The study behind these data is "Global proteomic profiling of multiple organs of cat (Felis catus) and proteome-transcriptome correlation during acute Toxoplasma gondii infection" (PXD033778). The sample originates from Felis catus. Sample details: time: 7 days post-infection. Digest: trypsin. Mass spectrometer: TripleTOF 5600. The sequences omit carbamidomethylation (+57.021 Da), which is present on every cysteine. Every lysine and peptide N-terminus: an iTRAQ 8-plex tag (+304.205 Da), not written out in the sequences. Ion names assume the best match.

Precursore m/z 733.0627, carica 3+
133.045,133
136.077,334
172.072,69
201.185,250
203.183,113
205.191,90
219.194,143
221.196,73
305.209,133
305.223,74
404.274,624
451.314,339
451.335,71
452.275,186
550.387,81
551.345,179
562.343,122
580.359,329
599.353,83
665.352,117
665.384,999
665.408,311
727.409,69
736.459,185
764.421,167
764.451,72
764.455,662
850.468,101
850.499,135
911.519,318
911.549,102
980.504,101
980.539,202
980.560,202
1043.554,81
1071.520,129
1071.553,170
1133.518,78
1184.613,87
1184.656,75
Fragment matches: 136.077 is imm(Y); 172.072 is internal GN; 305.209 is tag ion; 404.274 is b1; 451.314 is y1; 551.345 is b2; 562.343 is y2-H2O; 580.359 is y2; 665.384 is b3; 736.459 is a4; 764.455 is b4; 850.499 is y5; 911.519 is b5; 1043.554 is a6; 1071.553 is b6; 1184.656 is b7
Best match: VFNVFCLYGNVEK
Confidence in the match: 0.99
Modifications: only the fixed ones | Explained intensity: 61% | Cleavages seen: 10 of 12 | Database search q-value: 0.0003 | Protein: RRM domain-containing protein (HNRNPL, A0ABI8AAC1) | Protein positions: 435-447 | Taxon: Felis catus | Precursor neutral mass: 2196.166 Da | Order taken from the database: G9-V11